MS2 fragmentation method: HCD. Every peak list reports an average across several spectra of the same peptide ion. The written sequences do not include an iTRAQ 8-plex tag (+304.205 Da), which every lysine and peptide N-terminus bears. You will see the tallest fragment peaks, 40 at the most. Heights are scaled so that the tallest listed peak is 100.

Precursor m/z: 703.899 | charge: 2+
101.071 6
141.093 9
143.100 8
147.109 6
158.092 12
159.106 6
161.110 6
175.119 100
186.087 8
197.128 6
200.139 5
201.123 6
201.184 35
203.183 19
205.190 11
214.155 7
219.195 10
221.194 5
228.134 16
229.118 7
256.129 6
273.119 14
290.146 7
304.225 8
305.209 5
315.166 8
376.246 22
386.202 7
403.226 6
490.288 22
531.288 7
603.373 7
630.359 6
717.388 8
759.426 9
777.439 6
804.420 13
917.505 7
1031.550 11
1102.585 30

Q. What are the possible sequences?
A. ANLSSVQIDR
Confidence: 0.99
Other candidates: none

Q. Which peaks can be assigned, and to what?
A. 101.071 immonium Q, 158.092 y1-NH3, 175.119 y1, 200.139 internal-NL-CO, 201.123 internal-LS, 228.134 internal-NL, 229.118 internal-ID, 273.119 y2-NH3, 290.146 y2, 305.209 intact tag, 315.166 internal-NLS, 376.246 b1, 386.202 y3-NH3, 403.226 y3, 490.288 b2, 531.288 y4, 603.373 b3, 630.359 y5, 717.388 y6, 759.426 b5-H2O, 777.439 b5, 804.420 y7, 917.505 y8, 1031.550 y9

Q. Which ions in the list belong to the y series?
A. y1, y2, y3, y4, y5, y6, y7, y8 and y9.

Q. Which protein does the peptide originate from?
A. Magnesium-chelatase subunit ChlI-1, chloroplastic (CHLI1, P16127), residues 335 to 344.

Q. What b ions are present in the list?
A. b1, b2, b3 and b5.

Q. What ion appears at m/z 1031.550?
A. The signal at m/z 1031.550 is annotated y9: the last 9 residues (NLSSVQIDR), charge 1+.